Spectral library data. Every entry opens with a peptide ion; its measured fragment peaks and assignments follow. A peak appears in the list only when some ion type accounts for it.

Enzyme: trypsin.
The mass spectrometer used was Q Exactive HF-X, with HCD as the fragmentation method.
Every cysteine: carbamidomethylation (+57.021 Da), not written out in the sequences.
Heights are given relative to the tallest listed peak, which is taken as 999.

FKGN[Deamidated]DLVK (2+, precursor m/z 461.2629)
120.083 463 = immonium F
129.104 999 = y1-H2O
130.088 225 = y1-NH3
147.115 683 = y1
228.174 55 = y2-H2O
246.185 434 = y2
259.147 27 = b2-NH3
276.172 45 = b2
359.270 35 = y3
379.213 44 = y7-NH3++
387.727 105 = y7++
401.172 45 = internal GN[Deamidated]DL
474.299 51 = y4
646.350 389 = y6
676.338 26 = b6
774.444 34 = y7
How sure: 98%

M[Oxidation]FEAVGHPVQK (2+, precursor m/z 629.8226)
110.073 61 = immonium H
129.104 999 = y1-H2O
130.088 68 = y1-NH3
147.115 122 = y1
258.148 54 = y2-NH3
267.120 158 = a2
295.115 129 = b2
424.159 97 = b3
471.299 171 = y4
495.196 55 = b4
665.383 120 = y6
764.449 61 = y7
835.493 106 = y8
964.533 95 = y9
How sure: 99%

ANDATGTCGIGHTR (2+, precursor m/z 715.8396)
169.063 100 = b2-NH3
175.121 132 = y1
186.090 315 = b2
187.074 53 = internal DA
230.080 110 = internal ND
276.171 214 = y2
283.107 48 = b3-H2O
284.092 125 = b3-NH3
288.124 70 = internal DAT
301.119 887 = b3
344.160 80 = a4
354.144 48 = b4-H2O
355.129 101 = b4-NH3
372.157 191 = b4
402.167 44 = internal NDAT
413.232 125 = y3
455.196 64 = b5-H2O
456.181 57 = b5-NH3
470.254 570 = y4
473.206 95 = b5
479.738 89 = y9++
521.258 75 = y10-H2O++
530.264 152 = y10++
556.776 91 = y11-H2O++
565.780 159 = y11++
583.341 72 = y5
613.270 44 = b7-H2O
614.286 81 = y12-H2O++
623.295 150 = y12++
640.362 339 = y6
680.315 60 = y13++
706.831 319 = precursor-H2O++
800.395 458 = y7
901.443 272 = y8
940.458 86 = y9-H2O
958.466 999 = y9
1041.502 90 = y10-H2O
1059.515 856 = y10
1130.556 190 = y11
1245.584 178 = y12
How sure: 99%

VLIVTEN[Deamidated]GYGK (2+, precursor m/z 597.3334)
129.104 109 = y1-H2O
130.088 30 = y1-NH3
136.078 83 = immonium Y
147.115 63 = y1
173.131 128 = internal VT-CO
183.115 48 = internal VT-H2O
185.168 896 = a2
186.126 21 = y2-H2O
199.183 66 = internal LI-CO
201.126 136 = internal VT
204.137 67 = y2
213.163 999 = b2
227.179 51 = internal LI
312.160 30 = internal VTE-H2O
326.248 237 = b3
330.170 50 = internal VTE
367.203 81 = y3
424.225 230 = y4
482.250 35 = y9-H2O++
539.253 286 = y5
650.288 53 = y6-H2O
668.298 117 = y6
751.335 45 = y7-H2O
769.347 536 = y7
850.408 50 = y8-H2O
868.417 503 = y8
963.491 55 = y9-H2O
981.502 381 = y9
1094.588 51 = y10
How sure: 99%